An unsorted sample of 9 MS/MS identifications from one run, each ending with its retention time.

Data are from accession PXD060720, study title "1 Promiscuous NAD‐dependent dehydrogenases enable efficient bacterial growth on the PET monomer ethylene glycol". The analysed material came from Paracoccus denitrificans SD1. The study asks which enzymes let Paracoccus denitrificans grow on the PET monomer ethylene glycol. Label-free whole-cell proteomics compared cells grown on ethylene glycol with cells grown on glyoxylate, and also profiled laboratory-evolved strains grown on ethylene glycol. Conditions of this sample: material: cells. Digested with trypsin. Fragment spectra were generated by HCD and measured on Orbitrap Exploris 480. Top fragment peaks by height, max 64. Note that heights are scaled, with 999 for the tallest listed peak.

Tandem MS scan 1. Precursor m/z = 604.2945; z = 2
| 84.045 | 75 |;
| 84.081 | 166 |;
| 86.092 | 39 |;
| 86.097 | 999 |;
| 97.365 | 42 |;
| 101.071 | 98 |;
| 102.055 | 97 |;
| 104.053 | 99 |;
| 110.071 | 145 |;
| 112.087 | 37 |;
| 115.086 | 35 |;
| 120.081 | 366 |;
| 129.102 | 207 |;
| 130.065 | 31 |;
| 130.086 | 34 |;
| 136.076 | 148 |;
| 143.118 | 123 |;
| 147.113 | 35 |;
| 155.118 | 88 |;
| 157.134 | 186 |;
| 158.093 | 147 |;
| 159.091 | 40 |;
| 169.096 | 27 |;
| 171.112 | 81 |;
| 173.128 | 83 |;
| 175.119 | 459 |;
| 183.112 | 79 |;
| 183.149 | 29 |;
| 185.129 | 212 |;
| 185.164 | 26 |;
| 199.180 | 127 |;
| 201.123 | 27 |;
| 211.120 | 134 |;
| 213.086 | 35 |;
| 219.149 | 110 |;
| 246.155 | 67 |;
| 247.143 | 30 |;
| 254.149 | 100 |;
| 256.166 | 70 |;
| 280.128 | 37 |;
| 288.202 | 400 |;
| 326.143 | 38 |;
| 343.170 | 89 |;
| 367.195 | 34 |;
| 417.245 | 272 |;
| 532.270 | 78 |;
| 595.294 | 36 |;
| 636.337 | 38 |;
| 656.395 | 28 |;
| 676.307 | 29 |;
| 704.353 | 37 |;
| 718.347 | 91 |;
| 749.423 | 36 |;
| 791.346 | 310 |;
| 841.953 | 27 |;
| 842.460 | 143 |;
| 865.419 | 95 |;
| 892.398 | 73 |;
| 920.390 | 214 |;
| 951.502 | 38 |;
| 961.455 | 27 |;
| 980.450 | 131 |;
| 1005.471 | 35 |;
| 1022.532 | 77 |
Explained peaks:
175.119: y1
288.202: y2
417.245: y3
532.270: y4
718.347: y5
865.419: y6
980.450: y7
343.170: b3
791.346: b6
920.390: b7
158.093: y1-NH3
211.120: b2-NH3
326.143: b3-NH3
892.398: a7
595.294: precursor-H2O^2
84.045: Imm-E-H2O
86.097: Imm-L/I
102.055: Imm-E
112.087: Imm-R-NH3
120.081: Imm-F
159.091: Imm-W
Assignment: ARDFWDELR
Estimated confidence: very high
Lower-ranked matches: n/a
tR = 59.7 min

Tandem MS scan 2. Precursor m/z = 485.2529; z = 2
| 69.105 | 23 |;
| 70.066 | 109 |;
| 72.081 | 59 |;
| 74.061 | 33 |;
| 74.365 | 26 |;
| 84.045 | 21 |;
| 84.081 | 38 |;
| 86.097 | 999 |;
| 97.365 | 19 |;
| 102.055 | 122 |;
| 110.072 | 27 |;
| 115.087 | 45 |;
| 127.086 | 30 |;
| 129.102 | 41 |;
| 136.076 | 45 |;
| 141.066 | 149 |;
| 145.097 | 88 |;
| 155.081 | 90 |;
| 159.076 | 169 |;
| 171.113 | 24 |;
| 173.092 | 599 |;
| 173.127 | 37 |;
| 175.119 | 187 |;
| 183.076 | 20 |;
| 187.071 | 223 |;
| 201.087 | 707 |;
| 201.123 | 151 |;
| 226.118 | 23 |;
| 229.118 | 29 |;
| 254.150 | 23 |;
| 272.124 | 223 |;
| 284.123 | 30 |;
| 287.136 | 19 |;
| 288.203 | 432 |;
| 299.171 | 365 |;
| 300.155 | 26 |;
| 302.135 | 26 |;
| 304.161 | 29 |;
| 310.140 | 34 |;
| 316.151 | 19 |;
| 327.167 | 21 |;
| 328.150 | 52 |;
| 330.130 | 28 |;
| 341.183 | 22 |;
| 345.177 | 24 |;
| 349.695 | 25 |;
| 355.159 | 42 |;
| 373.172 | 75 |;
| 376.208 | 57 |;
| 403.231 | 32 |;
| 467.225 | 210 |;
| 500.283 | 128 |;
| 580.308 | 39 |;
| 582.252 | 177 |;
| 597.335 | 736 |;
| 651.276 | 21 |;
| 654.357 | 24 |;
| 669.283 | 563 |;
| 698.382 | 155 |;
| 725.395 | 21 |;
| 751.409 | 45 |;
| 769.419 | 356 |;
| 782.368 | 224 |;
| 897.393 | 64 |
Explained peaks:
175.119: y1
288.203: y2
403.231: y3
500.283: y4
597.335: y5
299.171: y5^2
698.382: y6
349.695: y6^2
769.419: y7
201.087: b2
272.124: b3
373.172: b4
580.308: y5-NH3
341.183: y6-NH3^2
751.409: y7-H2O
376.208: y7-H2O^2
183.076: b2-H2O
355.159: b4-H2O
173.092: a2
345.177: a4
201.123: int. DL-CO
229.118: int. DL
284.123: int. EAT-H2O
302.135: int. EAT
310.140: int. PPD
70.066: Imm-P
74.061: Imm-T
84.045: Imm-E-H2O
86.097: Imm-L/I
102.055: Imm-E
Assignment: AEATPPDLR
Estimated confidence: very high
Lower-ranked matches: n/a
Likely also present: ADLSDYER, 2+, precursor 484.72. Ions: b2 187.071, b3 300.155, y2 304.161, y3 467.225, y4 582.252, y5 669.283, y6 782.368, y7 897.393
tR = 22.5 min

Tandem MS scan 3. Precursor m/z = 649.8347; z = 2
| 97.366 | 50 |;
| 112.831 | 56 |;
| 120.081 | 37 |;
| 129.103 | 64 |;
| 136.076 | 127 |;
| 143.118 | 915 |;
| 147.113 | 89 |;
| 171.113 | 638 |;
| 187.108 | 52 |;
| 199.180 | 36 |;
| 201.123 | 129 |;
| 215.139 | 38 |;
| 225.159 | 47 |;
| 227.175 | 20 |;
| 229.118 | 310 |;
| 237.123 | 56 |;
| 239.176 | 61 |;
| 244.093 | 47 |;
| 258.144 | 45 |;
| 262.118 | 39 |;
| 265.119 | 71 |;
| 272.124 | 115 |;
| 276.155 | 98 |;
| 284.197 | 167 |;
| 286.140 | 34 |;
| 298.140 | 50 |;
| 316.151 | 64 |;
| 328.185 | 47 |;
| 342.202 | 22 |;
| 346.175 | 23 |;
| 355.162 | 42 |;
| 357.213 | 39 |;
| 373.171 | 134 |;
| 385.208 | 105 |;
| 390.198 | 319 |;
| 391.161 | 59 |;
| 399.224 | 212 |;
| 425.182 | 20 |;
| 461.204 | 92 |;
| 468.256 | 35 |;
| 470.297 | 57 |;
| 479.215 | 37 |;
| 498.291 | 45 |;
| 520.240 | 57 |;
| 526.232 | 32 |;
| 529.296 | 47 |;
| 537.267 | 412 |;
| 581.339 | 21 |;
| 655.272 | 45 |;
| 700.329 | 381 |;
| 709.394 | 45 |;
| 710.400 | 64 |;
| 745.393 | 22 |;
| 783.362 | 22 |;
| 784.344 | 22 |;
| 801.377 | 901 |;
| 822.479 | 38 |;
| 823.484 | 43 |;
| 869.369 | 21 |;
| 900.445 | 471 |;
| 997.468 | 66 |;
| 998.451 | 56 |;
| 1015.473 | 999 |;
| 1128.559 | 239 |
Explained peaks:
147.113: y1
276.155: y2
390.198: y3
537.267: y4
700.329: y5
801.377: y6
900.445: y7
1015.473: y8
1128.559: y9
171.113: b2
284.197: b3
399.224: b4
498.291: b5
129.103: y1-H2O
258.144: y2-H2O
373.171: y3-NH3
520.240: y4-NH3
783.362: y6-H2O
784.344: y6-NH3
997.468: y8-H2O
998.451: y8-NH3
143.118: a2
470.297: a5
199.180: int. LI-CO
201.123: int. VT
227.175: int. LI
229.118: int. ID
237.123: int. TY-CO
244.093: int. NE
262.118: int. FN
265.119: int. TY
298.140: int. DVT-H2O
316.151: int. DVT
328.185: int. IDV
342.202: int. LID
391.161: int. FNE
425.182: int. YFN
479.215: int. DVTY
526.232: int. TYFN
120.081: Imm-F
136.076: Imm-Y
Assignment: GLIDVTYFNEK
Estimated confidence: very high
Lower-ranked matches: n/a
tR = 69.0 min

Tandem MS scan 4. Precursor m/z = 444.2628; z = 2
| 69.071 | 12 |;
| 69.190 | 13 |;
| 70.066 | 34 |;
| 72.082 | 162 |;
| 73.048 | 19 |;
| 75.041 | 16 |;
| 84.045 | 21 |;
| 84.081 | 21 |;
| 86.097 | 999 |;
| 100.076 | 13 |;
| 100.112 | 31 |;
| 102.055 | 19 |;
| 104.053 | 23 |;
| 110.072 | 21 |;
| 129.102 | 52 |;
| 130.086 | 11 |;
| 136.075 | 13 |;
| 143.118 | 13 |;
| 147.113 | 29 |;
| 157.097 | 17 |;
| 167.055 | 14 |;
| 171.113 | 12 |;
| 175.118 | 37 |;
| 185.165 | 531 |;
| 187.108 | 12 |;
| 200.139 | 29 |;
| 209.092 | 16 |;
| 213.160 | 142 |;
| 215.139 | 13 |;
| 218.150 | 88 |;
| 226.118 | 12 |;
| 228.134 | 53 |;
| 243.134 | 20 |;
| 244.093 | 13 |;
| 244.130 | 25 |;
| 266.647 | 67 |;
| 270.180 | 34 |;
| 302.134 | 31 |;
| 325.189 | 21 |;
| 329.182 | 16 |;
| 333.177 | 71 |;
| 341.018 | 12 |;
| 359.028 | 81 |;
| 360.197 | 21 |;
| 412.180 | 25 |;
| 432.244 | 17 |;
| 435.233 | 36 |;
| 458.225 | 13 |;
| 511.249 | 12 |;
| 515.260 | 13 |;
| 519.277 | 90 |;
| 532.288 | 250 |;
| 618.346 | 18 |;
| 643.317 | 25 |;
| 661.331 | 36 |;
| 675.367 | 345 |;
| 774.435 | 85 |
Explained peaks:
147.113: y1
218.150: y2
333.177: y3
432.244: y4
519.277: y5
618.346: y6
675.367: y7
774.435: y8
213.160: b2
270.180: b3
129.102: y1-H2O
130.086: y1-NH3
200.139: y2-H2O
329.182: y7-H2O^2
185.165: a2
157.097: int. VG
187.108: int. VS
226.118: int. GVS-H2O
244.130: int. GVS
302.134: int. SVD
72.082: Imm-V
84.081: Imm-K-NH3
86.097: Imm-L/I
Assignment: IVGVSVDAK
Estimated confidence: very high
Lower-ranked matches: n/a
Likely also present: GGIEPPYR, 2+, precursor 444.73. Ions: y1 175.118, b3 228.134, y3 435.233, y4 532.288, y5 661.331
tR = 27.8 min

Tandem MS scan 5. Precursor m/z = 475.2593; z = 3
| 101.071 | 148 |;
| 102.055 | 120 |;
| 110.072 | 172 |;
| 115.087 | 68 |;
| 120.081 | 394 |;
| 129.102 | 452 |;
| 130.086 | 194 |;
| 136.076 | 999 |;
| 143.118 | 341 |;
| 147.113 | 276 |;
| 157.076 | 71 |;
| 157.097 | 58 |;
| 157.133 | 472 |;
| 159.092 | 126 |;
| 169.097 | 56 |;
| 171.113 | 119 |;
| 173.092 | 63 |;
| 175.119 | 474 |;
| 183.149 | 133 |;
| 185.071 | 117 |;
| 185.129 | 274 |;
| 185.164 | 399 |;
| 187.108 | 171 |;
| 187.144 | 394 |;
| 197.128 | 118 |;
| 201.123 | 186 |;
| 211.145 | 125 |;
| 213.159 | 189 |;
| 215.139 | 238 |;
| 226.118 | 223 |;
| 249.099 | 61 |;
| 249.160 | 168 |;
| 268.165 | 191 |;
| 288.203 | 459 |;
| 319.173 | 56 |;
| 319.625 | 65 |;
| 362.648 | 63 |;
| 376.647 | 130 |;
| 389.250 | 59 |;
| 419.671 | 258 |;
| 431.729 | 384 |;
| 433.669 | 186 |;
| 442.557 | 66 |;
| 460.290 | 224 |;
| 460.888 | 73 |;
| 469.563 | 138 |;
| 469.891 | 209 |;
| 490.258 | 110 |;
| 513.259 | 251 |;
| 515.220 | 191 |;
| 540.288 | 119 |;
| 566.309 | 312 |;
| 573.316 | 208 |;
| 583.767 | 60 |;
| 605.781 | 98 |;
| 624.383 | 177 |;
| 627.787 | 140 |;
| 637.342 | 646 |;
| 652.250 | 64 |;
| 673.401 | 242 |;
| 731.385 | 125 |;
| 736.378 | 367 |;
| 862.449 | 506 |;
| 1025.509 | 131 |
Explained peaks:
175.119: y1
288.203: y2
540.288: y4
637.342: y5
319.173: y5^2
862.449: y7
431.729: y7^2
1025.509: y8
513.259: y8^2
185.129: b2
268.165: b3-H2O
157.133: a2
101.071: Imm-Q
110.072: Imm-H
136.076: Imm-Y
Assignment: LATIYPQPHDIR
Estimated confidence: very high
Lower-ranked matches: n/a
tR = 40.1 min

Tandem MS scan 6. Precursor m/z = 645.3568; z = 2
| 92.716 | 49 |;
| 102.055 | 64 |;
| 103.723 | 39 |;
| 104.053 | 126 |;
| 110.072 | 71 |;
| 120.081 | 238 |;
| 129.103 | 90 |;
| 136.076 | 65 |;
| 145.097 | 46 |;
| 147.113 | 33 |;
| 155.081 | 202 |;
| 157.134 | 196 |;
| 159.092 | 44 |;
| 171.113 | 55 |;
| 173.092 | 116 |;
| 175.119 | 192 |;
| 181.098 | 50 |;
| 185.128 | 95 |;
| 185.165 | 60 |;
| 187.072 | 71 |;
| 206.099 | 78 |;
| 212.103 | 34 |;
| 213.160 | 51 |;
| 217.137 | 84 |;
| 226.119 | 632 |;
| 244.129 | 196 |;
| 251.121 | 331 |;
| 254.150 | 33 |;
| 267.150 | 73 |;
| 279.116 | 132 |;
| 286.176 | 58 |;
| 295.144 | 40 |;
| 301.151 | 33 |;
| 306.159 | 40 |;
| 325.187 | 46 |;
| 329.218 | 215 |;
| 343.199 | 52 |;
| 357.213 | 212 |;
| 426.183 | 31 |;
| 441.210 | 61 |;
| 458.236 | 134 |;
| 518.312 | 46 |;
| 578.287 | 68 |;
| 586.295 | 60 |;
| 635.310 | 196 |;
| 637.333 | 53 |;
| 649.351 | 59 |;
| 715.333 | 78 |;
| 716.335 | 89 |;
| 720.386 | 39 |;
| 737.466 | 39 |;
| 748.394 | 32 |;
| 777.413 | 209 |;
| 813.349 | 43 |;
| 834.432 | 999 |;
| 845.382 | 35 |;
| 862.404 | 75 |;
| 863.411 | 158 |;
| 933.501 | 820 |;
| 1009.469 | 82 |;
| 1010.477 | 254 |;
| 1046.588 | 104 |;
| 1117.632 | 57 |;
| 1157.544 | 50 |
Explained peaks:
175.119: y1
306.159: y2
518.312: y4
649.351: y5
720.386: y6
777.413: y7
834.432: y8
933.501: y9
1046.588: y10
1117.632: y11
173.092: b2
244.129: b3
357.213: b4
155.081: b2-H2O
226.119: b3-H2O
145.097: a2
329.218: a4
157.134: int. AI-CO
185.128: int. AI
185.165: int. IV-CO
213.160: int. IV
286.176: int. TAI
104.053: Imm-M
Assignment: ATAIVGGAMVLMR
Estimated confidence: very high
Lower-ranked matches: n/a
tR = 70.6 min

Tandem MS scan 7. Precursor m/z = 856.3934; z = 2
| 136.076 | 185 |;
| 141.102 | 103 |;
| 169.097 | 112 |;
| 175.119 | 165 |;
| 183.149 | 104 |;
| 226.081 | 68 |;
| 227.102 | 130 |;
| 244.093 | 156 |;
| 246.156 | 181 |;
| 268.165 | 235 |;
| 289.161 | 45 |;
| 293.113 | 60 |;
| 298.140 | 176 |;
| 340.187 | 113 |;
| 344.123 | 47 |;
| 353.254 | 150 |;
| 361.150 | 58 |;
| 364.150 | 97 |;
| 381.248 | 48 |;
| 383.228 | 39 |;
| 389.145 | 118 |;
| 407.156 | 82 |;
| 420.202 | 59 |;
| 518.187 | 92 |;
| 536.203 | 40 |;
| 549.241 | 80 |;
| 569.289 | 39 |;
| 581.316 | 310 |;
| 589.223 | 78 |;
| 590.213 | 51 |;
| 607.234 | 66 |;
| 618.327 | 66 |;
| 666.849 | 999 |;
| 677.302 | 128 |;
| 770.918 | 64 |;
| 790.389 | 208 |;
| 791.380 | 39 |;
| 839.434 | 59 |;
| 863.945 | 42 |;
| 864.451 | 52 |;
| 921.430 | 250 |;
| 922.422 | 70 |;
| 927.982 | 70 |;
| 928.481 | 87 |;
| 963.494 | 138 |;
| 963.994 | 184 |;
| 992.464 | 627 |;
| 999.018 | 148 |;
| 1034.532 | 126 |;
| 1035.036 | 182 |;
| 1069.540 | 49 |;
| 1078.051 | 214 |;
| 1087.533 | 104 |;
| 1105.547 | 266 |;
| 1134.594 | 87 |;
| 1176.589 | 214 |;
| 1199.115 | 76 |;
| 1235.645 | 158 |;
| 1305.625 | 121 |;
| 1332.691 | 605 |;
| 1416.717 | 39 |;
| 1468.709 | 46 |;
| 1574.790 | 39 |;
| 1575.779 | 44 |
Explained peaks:
175.119: y1
289.161: y2
420.202: y3
549.241: y4
677.302: y5
790.389: y6
921.430: y7
992.464: y8
1105.547: y9
1176.589: y10
1305.625: y11
244.093: b2
407.156: b3
536.203: b4
607.234: b5
1087.533: y9-H2O
226.081: b2-H2O
389.145: b3-H2O
518.187: b4-H2O
589.223: b5-H2O
590.213: b5-NH3
364.150: int. YEA
136.076: Imm-Y
Assignment: ENYEAIAMLQEMNR
Estimated confidence: very high
Lower-ranked matches: n/a
Likely also present: LGPLPPDLAHEIVDAR, 2+, precursor 856.97. Ions: y2 246.156, b3 268.165, b4 381.248, y7 839.434, y11 1235.645, y12 1332.691
tR = 75.8 min

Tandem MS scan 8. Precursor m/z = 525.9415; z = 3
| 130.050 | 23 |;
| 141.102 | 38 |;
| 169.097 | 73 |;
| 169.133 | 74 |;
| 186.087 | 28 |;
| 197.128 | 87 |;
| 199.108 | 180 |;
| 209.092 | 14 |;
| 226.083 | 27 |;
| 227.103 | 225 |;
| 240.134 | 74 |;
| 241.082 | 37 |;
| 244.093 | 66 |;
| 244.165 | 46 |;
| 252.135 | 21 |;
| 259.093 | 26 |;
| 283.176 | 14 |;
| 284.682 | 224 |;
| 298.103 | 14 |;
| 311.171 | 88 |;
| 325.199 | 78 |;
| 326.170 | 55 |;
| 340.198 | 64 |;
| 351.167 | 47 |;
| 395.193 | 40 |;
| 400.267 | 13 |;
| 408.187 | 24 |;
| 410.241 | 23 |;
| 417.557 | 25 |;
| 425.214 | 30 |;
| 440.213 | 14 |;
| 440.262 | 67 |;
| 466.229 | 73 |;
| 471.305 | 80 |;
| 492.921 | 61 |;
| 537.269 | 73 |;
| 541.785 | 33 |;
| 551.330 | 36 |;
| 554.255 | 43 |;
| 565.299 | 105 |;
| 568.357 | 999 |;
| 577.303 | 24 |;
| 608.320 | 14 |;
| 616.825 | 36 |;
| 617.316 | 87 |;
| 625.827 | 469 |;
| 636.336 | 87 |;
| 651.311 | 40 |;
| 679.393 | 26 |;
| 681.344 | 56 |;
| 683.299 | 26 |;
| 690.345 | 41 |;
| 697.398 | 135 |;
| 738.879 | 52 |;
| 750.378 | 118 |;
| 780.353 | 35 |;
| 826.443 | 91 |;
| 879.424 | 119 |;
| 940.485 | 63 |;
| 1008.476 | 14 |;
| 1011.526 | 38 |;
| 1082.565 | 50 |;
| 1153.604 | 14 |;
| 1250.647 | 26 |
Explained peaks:
244.165: y2
400.267: y3
471.305: y4
568.357: y5
284.682: y5^2
697.398: y6
826.443: y7
940.485: y8
1011.526: y9
1082.565: y10
541.785: y10^2
1153.604: y11
577.303: y11^2
1250.647: y12
625.827: y12^2
417.557: y12^3
690.345: y13^2
738.879: y14^2
492.921: y14^3
197.128: b2
326.170: b3
565.299: b6
636.336: b7
750.378: b8
879.424: b9
1008.476: b10
551.330: y5-NH3
679.393: y6-H2O
340.198: y6-H2O^2
616.825: y12-H2O^2
617.316: y12-NH3^2
681.344: y13-H2O^2
169.133: a2
141.102: int. PA-CO
169.097: int. PA
186.087: int. AN
199.108: int. PE-CO
209.092: int. PE-H2O
226.083: int. NE-H2O
227.103: int. PE
240.134: int. PAA
241.082: int. EE-H2O
244.093: int. NE
259.093: int. EE
311.171: int. PAAA
325.199: int. PAR
395.193: int. PEPA
425.214: int. PAAAN
466.229: int. PEPAA
537.269: int. PEPAAA
554.255: int. PAAANE
Assignment: VPEPAAANEEPARPK
Estimated confidence: very high
Lower-ranked matches: n/a
tR = 18.3 min

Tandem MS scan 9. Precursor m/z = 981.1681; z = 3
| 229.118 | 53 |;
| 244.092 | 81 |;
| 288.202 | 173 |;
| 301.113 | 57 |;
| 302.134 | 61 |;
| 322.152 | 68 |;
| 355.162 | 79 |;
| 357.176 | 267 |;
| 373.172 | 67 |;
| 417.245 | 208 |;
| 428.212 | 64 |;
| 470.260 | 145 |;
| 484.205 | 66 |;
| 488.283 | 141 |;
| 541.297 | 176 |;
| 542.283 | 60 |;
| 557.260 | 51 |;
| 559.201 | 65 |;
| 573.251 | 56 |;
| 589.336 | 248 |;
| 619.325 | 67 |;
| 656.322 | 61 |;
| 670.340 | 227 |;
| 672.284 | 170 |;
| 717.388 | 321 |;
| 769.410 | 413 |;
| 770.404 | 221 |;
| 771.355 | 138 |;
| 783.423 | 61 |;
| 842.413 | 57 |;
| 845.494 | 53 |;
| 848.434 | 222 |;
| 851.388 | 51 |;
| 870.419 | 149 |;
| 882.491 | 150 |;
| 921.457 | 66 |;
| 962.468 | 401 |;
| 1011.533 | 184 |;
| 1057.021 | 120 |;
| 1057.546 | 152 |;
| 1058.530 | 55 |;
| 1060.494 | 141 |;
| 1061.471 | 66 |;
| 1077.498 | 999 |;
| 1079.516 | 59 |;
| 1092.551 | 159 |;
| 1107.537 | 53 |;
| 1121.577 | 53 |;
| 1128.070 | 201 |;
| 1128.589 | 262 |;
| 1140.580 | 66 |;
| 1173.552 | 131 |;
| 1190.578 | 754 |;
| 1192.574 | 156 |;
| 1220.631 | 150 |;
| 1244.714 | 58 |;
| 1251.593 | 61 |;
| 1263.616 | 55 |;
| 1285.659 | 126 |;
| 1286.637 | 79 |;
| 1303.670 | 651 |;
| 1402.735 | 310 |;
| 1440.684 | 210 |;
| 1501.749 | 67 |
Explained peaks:
288.202: y2
417.245: y3
488.283: y4
589.336: y5
717.388: y6
848.434: y7
962.468: y8
1077.498: y9
1190.578: y10
1303.670: y11
1402.735: y12
229.118: b2
357.176: b3
470.260: b4
541.297: b5
670.340: b6
769.410: b7
882.491: b8
1011.533: b9
1140.580: b10
1440.684: b14
1173.552: y10-NH3
1285.659: y11-H2O
1286.637: y11-NH3
1128.070: y21-NH3^2
244.092: int. DQ
301.113: int. GGAD
302.134: int. TAE
428.212: int. DQLA
Assignment: LDQLAEVLEEGGADVVLLDNMQTAELR
Estimated confidence: very high
Lower-ranked matches: n/a
tR = 112.5 min